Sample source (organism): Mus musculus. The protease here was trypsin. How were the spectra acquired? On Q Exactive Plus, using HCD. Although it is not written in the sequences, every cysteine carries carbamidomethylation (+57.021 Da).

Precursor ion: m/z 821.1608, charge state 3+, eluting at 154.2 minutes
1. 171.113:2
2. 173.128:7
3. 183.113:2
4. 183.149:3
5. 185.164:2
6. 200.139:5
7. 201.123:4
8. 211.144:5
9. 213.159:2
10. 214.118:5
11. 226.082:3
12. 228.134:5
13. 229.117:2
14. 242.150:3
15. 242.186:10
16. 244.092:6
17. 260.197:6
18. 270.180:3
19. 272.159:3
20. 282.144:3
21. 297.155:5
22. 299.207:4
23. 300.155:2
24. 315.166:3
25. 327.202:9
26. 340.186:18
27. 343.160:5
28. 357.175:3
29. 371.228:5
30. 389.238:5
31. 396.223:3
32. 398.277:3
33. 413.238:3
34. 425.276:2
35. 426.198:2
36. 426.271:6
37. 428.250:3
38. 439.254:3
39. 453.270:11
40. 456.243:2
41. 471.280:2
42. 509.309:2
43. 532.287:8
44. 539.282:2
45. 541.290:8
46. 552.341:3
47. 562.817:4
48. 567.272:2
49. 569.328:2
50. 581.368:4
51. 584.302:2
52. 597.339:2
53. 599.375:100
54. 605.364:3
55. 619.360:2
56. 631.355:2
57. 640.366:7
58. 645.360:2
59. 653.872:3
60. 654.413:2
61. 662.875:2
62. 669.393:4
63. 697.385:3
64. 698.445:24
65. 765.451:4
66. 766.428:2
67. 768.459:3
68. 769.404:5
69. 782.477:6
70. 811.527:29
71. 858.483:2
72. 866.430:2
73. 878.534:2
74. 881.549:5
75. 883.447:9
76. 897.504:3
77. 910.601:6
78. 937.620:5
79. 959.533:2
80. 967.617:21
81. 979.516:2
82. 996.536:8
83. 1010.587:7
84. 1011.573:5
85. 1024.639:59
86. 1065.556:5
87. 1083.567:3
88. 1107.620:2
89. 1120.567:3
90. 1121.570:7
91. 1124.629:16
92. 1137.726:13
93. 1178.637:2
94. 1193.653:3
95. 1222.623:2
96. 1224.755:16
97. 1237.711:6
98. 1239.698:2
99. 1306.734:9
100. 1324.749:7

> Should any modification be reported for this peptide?
No.

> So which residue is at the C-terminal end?
The residue is lysine (K).

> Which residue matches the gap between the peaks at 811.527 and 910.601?
The spacing comes out at 99.074. That corresponds to valine (V), residue mass 99.068.

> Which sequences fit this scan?
1. IKPTTLQVENISIGGVLVPLELK (99%)

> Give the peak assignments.
internal IG 171.113
internal IS-28 173.128
internal IS-18 183.113
internal PL-28 183.149
internal VL-28 185.164
internal QV-28 200.139
internal IS 201.123
internal PL 211.144
internal VL 213.159
internal GGV 214.118
internal EN-18 226.082
internal QV 228.134
internal VE 229.117
internal LQ 242.150
b2 242.186
internal EN 244.092
y2 260.197
internal GVL 270.180
internal PTT-18 282.144
internal NIS-18 297.155
internal PTT 300.155
internal NIS 315.166
internal KPT 327.202
internal PLE 340.186
internal VEN 343.160
internal QVE 357.175
y3-18 371.228
y3 389.238
internal PTTL 413.238
internal KPTT 428.250
internal VPLE 439.254
internal PLEL 453.270
internal VENI 456.243
b10^2+ 562.817
y5-18 581.368
y5 599.375
b11^2+ 619.360
internal PTTLQV 640.366
b12-18^2+ 653.872
b6 654.413
b12^2+ 662.875
y6 698.445
b7-17 765.451
b7 782.477
y7 811.527
b8 881.549
y8 910.601
y9 967.617
b9 1010.587
y10 1024.639
b10 1124.629
y11 1137.726
y12 1224.755
b11 1237.711
b12-18 1306.734
b12 1324.749